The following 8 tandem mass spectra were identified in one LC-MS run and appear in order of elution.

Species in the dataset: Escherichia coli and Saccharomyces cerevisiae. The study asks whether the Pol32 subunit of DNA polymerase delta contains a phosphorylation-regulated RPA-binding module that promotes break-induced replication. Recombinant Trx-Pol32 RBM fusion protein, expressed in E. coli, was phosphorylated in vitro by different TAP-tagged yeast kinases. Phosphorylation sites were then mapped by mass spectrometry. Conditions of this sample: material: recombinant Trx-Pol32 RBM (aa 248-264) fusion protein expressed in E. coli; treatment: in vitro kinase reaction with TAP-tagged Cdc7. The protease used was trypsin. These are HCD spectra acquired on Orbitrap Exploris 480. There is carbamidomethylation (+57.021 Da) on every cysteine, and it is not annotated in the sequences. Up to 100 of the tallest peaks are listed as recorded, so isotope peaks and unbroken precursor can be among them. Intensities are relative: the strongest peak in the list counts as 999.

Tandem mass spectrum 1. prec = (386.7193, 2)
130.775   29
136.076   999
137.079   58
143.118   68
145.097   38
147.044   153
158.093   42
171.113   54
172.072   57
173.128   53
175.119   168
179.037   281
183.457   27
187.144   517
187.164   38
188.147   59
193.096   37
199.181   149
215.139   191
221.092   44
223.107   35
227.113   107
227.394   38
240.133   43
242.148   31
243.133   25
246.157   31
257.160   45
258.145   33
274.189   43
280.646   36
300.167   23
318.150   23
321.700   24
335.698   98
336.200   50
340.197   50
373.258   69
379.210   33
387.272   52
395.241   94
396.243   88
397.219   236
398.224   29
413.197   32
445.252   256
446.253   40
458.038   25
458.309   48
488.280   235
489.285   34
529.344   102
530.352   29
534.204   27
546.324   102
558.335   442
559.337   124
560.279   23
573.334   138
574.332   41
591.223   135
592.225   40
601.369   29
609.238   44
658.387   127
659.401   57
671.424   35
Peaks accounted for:
| m/z | ion |
|---|---|
| 175.119 | y1 |
| 274.189 | y2 |
| 373.258 | y3 |
| 488.280 | y4 |
| 601.369 | y5 |
| 658.387 | y6 |
| 172.072 | b2 |
| 158.093 | y1-17 |
| 257.160 | a3 |
| 489.285 | y4 M+1 |
Proposed sequence: NGLDVVR 90%
Precursor mass error: +0.2 ppm | Intensity explained: 13% | Source protein: L-lactate dehydrogenase (lldD, Q8XDF7)

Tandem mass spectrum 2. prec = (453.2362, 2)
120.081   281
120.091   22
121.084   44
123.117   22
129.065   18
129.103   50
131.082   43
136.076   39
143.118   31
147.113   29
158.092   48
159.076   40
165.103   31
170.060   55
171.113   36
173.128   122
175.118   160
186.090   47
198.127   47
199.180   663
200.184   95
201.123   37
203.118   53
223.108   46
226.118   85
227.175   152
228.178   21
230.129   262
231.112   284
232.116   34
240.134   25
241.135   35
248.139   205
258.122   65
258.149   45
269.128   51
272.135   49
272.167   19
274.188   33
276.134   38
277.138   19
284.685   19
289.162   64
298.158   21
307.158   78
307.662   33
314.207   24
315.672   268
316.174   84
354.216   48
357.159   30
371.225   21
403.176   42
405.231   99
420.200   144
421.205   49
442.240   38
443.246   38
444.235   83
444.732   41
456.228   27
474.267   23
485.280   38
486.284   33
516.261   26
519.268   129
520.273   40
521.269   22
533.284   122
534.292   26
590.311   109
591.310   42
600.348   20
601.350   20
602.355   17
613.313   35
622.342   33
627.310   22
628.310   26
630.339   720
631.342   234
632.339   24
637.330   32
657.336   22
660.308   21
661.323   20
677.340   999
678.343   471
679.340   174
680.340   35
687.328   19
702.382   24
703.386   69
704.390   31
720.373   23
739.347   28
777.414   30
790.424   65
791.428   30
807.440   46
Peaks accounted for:
| m/z | ion |
|---|---|
| 175.118 | y1 |
| 274.188 | y2 |
| 405.231 | y3 |
| 533.284 | y4 |
| 630.339 | y5 |
| 315.672 | y5^2 |
| 777.414 | y6 |
| 276.134 | b2 |
| 158.092 | y1-17 |
| 516.261 | y4-17 |
| 613.313 | y5-17 |
| 307.158 | y5-17^2 |
| 258.122 | b2-18 |
| 248.139 | a2 |
| 444.235 | precursor-18^2 |
| 357.159 | internal PQM |
| 456.228 | internal PQMV |
| 120.081 | immonium F |
| 121.084 | immonium F M+1 |
| 307.662 | y5-17^2 M+1 |
| 316.174 | y5^2 M+1 |
| 534.292 | y4 M+1 |
| 631.342 | y5 M+1 |
Proposed sequence: QFPQMVR 99%
Precursor mass error: -1.2 ppm | Intensity explained: 32% | Source protein: Uncharacterized protein YcbX (ycbX, P75863)

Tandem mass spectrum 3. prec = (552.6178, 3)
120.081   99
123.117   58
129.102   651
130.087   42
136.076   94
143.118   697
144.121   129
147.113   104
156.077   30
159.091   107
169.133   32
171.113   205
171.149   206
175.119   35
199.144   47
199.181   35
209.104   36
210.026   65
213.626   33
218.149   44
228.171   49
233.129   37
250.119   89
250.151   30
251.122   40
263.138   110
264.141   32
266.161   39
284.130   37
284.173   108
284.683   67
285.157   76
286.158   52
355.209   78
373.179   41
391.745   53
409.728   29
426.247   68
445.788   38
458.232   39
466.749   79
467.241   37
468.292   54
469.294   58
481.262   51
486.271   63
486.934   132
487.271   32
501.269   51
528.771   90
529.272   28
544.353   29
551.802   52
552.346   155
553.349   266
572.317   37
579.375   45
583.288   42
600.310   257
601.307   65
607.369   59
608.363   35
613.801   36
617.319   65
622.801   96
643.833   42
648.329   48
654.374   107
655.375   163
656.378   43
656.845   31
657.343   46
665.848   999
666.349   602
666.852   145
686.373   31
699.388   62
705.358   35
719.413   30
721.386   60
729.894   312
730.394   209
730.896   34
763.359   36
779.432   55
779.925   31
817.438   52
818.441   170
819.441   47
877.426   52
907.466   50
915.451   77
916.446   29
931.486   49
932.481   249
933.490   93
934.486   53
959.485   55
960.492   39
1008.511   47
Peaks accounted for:
| m/z | ion |
|---|---|
| 147.113 | y1 |
| 218.149 | y2 |
| 501.269 | y5 |
| 648.329 | y6 |
| 763.359 | y7 |
| 959.485 | y9 |
| 528.771 | y10^2 |
| 373.179 | b3 |
| 486.271 | b4 |
| 600.310 | b5 |
| 1008.511 | b9 |
| 129.102 | y1-18 |
| 130.087 | y1-17 |
| 583.288 | b5-17 |
| 572.317 | a5 |
| 120.081 | immonium F |
| 487.271 | b4 M+1 |
| 529.272 | y10^2 M+1 |
| 960.492 | y9 M+1 |
Proposed sequence: RTDLNPPVDFPADAK 90%
Precursor mass error: +0.1 ppm | Intensity explained: 18% | Source protein: UDP-3-O-acyl-N-acetylglucosamine deacetylase (lpxC, P0A727)

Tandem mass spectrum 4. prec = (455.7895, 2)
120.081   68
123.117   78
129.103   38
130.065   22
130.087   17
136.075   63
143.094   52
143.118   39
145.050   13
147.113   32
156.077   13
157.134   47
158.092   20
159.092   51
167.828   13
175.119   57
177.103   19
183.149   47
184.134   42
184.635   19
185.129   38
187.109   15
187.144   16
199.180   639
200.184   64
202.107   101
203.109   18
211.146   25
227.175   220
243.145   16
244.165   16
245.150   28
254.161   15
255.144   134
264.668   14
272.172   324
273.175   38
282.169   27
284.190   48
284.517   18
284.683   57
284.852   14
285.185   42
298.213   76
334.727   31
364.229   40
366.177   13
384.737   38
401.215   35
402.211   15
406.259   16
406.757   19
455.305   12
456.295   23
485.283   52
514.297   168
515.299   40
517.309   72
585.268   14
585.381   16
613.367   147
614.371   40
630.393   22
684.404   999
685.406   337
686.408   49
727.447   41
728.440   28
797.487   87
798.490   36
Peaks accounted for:
| m/z | ion |
|---|---|
| 175.119 | y1 |
| 272.172 | y2 |
| 401.215 | y3 |
| 514.297 | y4 |
| 613.367 | y5 |
| 684.404 | y6 |
| 797.487 | y7 |
| 227.175 | b2 |
| 298.213 | b3 |
| 158.092 | y1-17 |
| 254.161 | y2-18 |
| 255.144 | y2-17 |
| 199.180 | a2 |
| 157.134 | internal IA-28 |
| 185.129 | internal IA |
| 200.184 | a2 M+1 |
| 273.175 | y2 M+1 |
| 515.299 | y4 M+1 |
| 614.371 | y5 M+1 |
| 685.406 | y6 M+1 |
| 686.408 | y6 M+2 |
| 798.490 | y7 M+1 |
Proposed sequence: IIAVLEPR 99%
Precursor mass error: -0.3 ppm | Intensity explained: 70% | Source protein: UDP-N-acetylmuramate--L-alanyl-gamma-D-glutamyl-meso-2,6-diaminoheptandioate ligase (mpl, P37773)

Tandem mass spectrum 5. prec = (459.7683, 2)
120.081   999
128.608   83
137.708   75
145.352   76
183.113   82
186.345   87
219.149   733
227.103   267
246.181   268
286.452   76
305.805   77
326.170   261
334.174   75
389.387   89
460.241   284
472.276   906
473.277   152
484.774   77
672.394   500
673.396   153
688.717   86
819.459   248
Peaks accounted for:
| m/z | ion |
|---|---|
| 246.181 | y2 |
| 472.276 | y4 |
| 672.394 | y6 |
| 819.459 | y7 |
| 334.174 | b3 |
| 219.149 | a2 |
| 227.103 | internal PE |
| 326.170 | internal PEV |
| 120.081 | immonium F |
| 473.277 | y4 M+1 |
| 673.396 | y6 M+1 |
Proposed sequence: VFSLPEVK 98%
Precursor mass error: -0.2 ppm | Intensity explained: 81% | Source protein: DNA replication terminus site-binding protein (tus, P58384)

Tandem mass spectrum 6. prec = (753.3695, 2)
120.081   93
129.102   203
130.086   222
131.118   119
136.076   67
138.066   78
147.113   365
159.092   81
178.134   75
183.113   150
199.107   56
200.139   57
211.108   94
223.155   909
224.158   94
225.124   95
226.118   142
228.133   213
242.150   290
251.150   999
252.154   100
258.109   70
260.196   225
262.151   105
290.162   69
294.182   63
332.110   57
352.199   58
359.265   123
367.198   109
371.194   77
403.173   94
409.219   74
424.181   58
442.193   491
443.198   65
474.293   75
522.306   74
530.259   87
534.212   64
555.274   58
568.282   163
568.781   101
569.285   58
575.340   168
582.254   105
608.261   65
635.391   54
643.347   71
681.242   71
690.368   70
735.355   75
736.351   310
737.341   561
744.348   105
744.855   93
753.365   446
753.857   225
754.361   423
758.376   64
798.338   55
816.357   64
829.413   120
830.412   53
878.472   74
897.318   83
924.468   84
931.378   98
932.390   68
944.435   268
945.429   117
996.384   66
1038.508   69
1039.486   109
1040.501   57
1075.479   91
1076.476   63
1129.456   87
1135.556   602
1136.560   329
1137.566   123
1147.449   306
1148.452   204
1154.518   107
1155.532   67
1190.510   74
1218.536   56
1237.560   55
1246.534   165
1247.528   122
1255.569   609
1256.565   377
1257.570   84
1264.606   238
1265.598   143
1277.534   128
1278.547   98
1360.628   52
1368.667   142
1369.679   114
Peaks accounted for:
| m/z | ion |
|---|---|
| 262.151 | y2 |
| 409.219 | y3 |
| 522.306 | y4 |
| 635.391 | y5 |
| 878.472 | y7 |
| 1038.508 | y8 |
| 1135.556 | y9 |
| 568.282 | y9^2 |
| 1264.606 | y10 |
| 242.150 | b2 |
| 371.194 | b3 |
| 225.124 | b2-17 |
| 120.081 | immonium F |
| 568.781 | y9^2 M+1 |
| 569.285 | y9^2 M+2 |
| 1136.560 | y9 M+1 |
| 1137.566 | y9 M+2 |
Proposed sequence: IQEPCNEILFSR 90%
Precursor mass error: -6.6 ppm | Intensity explained: 17% | Source protein: UPF0597 protein YhaM (yhaM, Q8XAF6)

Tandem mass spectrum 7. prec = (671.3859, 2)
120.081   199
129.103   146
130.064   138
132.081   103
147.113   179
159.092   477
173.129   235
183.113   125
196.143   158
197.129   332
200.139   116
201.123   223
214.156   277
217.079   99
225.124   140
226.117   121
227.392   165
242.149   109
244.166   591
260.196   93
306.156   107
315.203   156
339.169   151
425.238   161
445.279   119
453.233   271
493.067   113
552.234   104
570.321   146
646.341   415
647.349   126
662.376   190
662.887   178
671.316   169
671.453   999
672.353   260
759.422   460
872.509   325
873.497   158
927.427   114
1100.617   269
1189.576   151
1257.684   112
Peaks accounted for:
| m/z | ion |
|---|---|
| 147.113 | y1 |
| 244.166 | y2 |
| 315.203 | y3 |
| 646.341 | y6 |
| 759.422 | y7 |
| 872.509 | y8 |
| 1100.617 | y10 |
| 242.149 | b2 |
| 129.103 | y1-18 |
| 225.124 | b2-17 |
| 339.169 | b3-18 |
| 453.233 | b4-17 |
| 214.156 | a2 |
| 662.376 | precursor-18^2 |
| 647.349 | y6 M+1 |
Proposed sequence: QLDLLITTEAPK 99%
Precursor mass error: +1.6 ppm | Intensity explained: 41% | Source protein: HTH-type transcriptional regulator HdfR (hdfR, Q8XAW1)

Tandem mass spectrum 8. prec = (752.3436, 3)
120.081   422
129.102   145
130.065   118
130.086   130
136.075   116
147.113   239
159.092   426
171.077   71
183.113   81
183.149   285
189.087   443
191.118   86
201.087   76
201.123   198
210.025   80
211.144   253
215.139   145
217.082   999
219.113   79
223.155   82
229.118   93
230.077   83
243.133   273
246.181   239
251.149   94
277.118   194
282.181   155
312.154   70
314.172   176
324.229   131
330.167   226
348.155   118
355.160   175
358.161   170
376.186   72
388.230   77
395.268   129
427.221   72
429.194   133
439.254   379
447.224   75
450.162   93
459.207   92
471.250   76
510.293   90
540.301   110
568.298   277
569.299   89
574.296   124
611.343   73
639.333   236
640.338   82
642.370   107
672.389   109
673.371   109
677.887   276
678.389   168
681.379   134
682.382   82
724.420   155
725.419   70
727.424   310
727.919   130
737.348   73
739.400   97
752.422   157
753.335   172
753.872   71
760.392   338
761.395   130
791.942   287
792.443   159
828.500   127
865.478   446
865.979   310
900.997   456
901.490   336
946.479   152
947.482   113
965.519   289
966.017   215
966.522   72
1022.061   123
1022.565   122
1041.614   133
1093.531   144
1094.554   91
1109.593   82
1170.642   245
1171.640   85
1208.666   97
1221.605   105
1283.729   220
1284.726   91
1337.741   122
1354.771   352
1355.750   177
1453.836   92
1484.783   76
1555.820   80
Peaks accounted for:
| m/z | ion |
|---|---|
| 388.230 | y3 |
| 574.296 | y5 |
| 673.371 | y6 |
| 760.392 | y7 |
| 946.479 | y8 |
| 1221.605 | y10 |
| 230.077 | b2 |
| 450.162 | b4 |
| 120.081 | immonium F |
| 136.075 | immonium Y |
| 159.092 | immonium W |
| 761.395 | y7 M+1 |
| 947.482 | y8 M+1 |
Proposed sequence: NDYGMPEQVQFWSVADNVR 90%
Precursor mass error: -1.0 ppm | Intensity explained: 13% | Source protein: USG-1 protein (usg, P08390)